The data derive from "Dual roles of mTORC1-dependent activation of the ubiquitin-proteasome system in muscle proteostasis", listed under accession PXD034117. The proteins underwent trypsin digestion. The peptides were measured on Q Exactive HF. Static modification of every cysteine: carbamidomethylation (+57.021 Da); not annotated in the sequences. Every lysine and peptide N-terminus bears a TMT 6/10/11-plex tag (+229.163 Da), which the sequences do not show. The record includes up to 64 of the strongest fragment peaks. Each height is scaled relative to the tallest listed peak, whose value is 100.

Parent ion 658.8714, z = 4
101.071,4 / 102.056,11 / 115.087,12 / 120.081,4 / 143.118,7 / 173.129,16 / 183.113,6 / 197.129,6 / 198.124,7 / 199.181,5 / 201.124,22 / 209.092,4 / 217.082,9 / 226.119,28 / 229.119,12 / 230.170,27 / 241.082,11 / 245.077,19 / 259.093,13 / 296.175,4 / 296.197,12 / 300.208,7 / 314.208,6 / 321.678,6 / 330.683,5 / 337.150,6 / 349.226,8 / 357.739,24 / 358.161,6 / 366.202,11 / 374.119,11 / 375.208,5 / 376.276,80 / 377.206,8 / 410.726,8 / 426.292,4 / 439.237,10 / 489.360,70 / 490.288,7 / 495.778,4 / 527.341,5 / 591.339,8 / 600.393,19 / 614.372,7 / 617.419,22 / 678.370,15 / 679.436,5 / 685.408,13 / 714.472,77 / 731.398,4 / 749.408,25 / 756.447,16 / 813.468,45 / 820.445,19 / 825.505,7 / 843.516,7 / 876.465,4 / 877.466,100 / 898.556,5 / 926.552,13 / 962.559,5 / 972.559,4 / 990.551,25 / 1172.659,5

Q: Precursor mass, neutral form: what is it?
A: 2631.456 Da, calculated as (m/z − 1.00728) × 4.

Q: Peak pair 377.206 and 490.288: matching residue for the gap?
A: Here the gap is 113.082, a match for leucine or isoleucine (L/I) with its residue mass of 113.084.

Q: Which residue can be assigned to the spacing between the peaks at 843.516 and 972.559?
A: The gap amounts to 129.043; the matching residue is glutamate (E) at residue mass 129.043.

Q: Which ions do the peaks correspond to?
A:
376.276 y1 +K
489.360 y2 +L
617.419 y3 +Q
714.472 y4 +P
357.739 y4²⁺
843.516 y5 +E
972.559 y6 +E
377.206 b1 +M[Oxidation]
490.288 b2 +I
591.339 b3 +T
678.370 b4 +S
749.408 b5 +A
820.445 b6 +A
877.466 b7 +G
990.551 b8 +I
600.393 y3-NH3
349.226 y4-NH3²⁺
825.505 y5-H2O
426.292 b2-CH4SO
527.341 b3-CH4SO
614.372 b4-CH4SO
685.408 b5-CH4SO
731.398 b5-H2O
756.447 b6-CH4SO
813.468 b7-CH4SO
926.552 b8-CH4SO
1172.659 b10-H2O
962.559 a8
173.129 int IS-CO
183.113 int IS-H2O
198.124 int PQ-CO
201.124 int IS
217.082 int DE-CO
226.119 int PQ
229.119 int LD
241.082 int EE-H2O
245.077 int DE
259.093 int EE
296.197 int IIS-H2O
314.208 int IIS
358.161 int LDE
374.119 int DEE
101.071 Imm-Q
102.056 Imm-E
230.170 intact tag

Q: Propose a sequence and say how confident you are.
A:
* M[Oxidation]ITSAAGIISLLDEEEPQLK, probability 99%

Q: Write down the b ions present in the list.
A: b1, b2, b3, b4, b5, b6, b7 and b8.

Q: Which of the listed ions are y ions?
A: y1, y2, y3, y4, y5 and y6.

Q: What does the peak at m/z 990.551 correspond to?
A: It is b8 at m/z 990.551: the first 8 residues (MITSAAGI), charge 1+.